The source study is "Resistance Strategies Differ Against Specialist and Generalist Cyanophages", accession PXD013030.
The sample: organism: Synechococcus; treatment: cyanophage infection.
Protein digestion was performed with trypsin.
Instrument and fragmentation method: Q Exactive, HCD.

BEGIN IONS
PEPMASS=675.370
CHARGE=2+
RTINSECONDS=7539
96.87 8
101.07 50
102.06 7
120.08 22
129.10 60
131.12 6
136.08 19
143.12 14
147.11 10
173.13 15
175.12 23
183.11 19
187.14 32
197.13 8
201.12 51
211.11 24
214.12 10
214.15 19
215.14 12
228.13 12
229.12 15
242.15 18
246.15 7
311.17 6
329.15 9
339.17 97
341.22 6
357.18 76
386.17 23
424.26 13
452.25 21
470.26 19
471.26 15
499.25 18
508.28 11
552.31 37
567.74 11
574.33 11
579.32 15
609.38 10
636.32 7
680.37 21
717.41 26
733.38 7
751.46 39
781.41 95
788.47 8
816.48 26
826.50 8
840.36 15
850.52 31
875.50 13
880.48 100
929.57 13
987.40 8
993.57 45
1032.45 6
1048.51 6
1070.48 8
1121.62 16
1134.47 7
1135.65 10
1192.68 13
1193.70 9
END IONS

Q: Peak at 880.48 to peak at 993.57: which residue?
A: With a residue mass of 113.08, leucine or isoleucine (L/I) matches the gap of 113.09.

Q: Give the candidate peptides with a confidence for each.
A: EVQIVTTAM[+15.9949]TLK
Certainty: 99%

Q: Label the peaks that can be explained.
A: 147.11 [y1+], 508.28 [y4+], 579.32 [y5+], 680.37 [y6+], 781.41 [y7+], 880.48 [y8+], 993.57 [y9+], 1121.62 [y10+], 229.12 [b2+], 357.18 [b3+], 470.26 [b4+], 129.10 [y1-H2O+], 717.41 [y7-CH4SO+], 816.48 [y8-CH4SO+], 929.57 [y9-CH4SO+], 211.11 [b2-H2O+], 339.17 [b3-H2O+], 452.25 [b4-H2O+], 102.06 [a1+], 201.12 [a2+], 187.14 [internal-TL-CO], 197.13 [internal-TL-H2O], 214.15 [internal-QI-CO], 215.14 [internal-TL], 228.13 [internal-VQ], 242.15 [internal-QI], 341.22 [internal-VQI], 101.07 [Imm-Q]

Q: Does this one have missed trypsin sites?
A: None present.

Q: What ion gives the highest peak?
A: What appears at m/z 880.48 is y8+, namely the last 8 residues (VTTAMTLK), charge 1+.